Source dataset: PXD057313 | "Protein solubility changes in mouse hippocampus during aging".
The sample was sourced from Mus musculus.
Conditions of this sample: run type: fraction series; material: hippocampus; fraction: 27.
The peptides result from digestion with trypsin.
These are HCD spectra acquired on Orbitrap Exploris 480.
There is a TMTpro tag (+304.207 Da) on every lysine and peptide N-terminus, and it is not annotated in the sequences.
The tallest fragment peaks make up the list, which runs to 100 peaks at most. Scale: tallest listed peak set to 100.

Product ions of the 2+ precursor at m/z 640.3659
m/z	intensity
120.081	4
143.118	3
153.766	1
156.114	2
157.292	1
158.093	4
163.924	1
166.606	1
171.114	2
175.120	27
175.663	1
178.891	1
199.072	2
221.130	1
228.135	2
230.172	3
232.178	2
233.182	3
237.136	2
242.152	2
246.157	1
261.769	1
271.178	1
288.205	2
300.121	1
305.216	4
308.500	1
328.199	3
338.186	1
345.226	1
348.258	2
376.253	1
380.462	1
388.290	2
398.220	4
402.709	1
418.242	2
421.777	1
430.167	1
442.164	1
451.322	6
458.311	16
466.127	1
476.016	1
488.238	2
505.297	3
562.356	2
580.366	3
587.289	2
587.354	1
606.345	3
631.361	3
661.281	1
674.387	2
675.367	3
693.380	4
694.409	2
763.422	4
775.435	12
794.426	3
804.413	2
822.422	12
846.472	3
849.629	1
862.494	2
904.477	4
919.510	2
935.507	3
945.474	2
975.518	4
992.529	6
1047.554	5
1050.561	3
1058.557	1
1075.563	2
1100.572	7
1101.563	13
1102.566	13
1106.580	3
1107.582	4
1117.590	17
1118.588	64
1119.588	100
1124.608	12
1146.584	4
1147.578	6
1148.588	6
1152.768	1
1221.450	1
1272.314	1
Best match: AETSELGLR, probability 99%
Modifications: only the fixed ones | Calculated mass: 1278.7104 Da | Share of listed intensity explained: 26% | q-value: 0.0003 | Source protein: Rootletin (Crocc, Q8CJ40) | Location: 1397-1405 | Order taken from the database: none
Matched peaks:
mz,ion
158.093,y1-NH3
175.120,y1
271.178,y2-NH3
288.205,y2
305.216,whole tag
328.199,y3-NH3
345.226,y3
348.258,a1
376.253,b1
458.311,y4
505.297,b2
587.354,y5
606.345,b3
631.361,precursor-H2O++
674.387,y6
675.367,b4-H2O
693.380,b4
775.435,y7
794.426,a5
804.413,b5-H2O
822.422,b5
904.477,y8
935.507,b6
992.529,b7
Likely co-fragmented peptide: ELSEVGSVR/2 at m/z 640.37, with y4 418.242, b4 763.422, y8 846.472, b5 862.494, b6 919.510